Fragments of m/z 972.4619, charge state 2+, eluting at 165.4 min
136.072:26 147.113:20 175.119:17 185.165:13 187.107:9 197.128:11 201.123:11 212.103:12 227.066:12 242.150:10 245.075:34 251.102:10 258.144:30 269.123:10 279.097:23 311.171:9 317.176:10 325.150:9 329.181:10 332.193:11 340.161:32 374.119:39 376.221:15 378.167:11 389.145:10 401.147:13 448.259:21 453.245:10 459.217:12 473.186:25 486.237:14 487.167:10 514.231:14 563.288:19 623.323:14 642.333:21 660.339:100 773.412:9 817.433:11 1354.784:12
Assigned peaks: y1 +K (147.113) | y4 +GMI (448.259) | y5 +N(deam) (563.288) | y6 +P (660.339) | b2 +YD (279.097) | a2 (251.102) | internal-YVL (376.221) | internal-DYV (378.167) | internal-PN(deam)GM (401.147) | internal-PN(deam)GMI (514.231)
Match: YDEC(cam)LDYVLIPN(deam)GMIK 90%
PTMs: carbamidomethylation on C4 and deamidation on N12
Mass error: +1.9 ppm
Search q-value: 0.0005
Order taken from the database: Y1-D2, E3-I10, G13-I15

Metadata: Biological source: Schistosoma mansoni. Recorded for this sample: material: male head; time: adult, 45 days after mouse infection; sex: male. The proteins had been digested by trypsin.